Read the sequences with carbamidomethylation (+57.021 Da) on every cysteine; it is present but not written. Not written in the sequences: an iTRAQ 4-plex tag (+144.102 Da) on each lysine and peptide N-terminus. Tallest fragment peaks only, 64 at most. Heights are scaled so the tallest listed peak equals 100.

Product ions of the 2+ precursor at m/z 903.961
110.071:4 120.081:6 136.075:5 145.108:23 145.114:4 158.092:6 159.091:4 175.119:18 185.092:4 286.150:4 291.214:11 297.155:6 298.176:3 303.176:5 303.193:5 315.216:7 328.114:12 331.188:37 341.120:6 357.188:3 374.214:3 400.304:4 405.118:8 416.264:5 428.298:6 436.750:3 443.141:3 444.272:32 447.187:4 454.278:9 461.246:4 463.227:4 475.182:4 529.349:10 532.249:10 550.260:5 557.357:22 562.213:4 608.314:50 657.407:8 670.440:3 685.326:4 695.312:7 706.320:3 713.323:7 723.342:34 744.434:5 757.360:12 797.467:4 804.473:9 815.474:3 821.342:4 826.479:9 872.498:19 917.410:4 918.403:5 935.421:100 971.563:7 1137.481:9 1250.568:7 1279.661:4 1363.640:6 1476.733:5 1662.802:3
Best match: WLLLSDPDDFSAGAR (near certain, 99%)
Elemental formula: C79[13C]3H123N20[15N]O25
Calculated monoisotopic mass: 1805.9070 Da
Share of listed intensity explained: 68%
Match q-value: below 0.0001
Source protein: Dysferlin (Dysf, Q9ESD7)
Protein's organism: Mus musculus
Explained peaks:
| m/z | ion |
|---|---|
| 175.12 | y1 |
| 303.18 | y3 |
| 374.21 | y4 |
| 461.25 | y5 |
| 608.31 | y6 |
| 723.34 | y7 |
| 935.42 | y9 |
| 1137.48 | y11 |
| 1250.57 | y12 |
| 1363.64 | y13 |
| 1476.73 | y14 |
| 331.19 | b1 |
| 444.27 | b2 |
| 557.36 | b3 |
| 670.44 | b4 |
| 872.50 | b6 |
| 158.09 | y1-NH3 |
| 286.15 | y3-NH3 |
| 357.19 | y4-NH3 |
| 706.32 | y7-NH3 |
| 821.34 | y8-NH3 |
| 917.41 | y9-H2O |
| 303.19 | a1 |
| 328.11 | internal DPD |
| 443.14 | internal DPDD |
| 475.18 | internal PDDF |
| 562.21 | internal PDDFS |
| 120.08 | imm. F |
| 159.09 | imm. W |
| 145.11 | cleaved tag |

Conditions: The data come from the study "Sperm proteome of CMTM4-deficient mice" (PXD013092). The sample analysed here came from Mus musculus. The sample: material: sperm; itraq mix: Cmtm4 knockout and wild type. Protein cleavage by trypsin. Analysis was carried out on Q Exactive.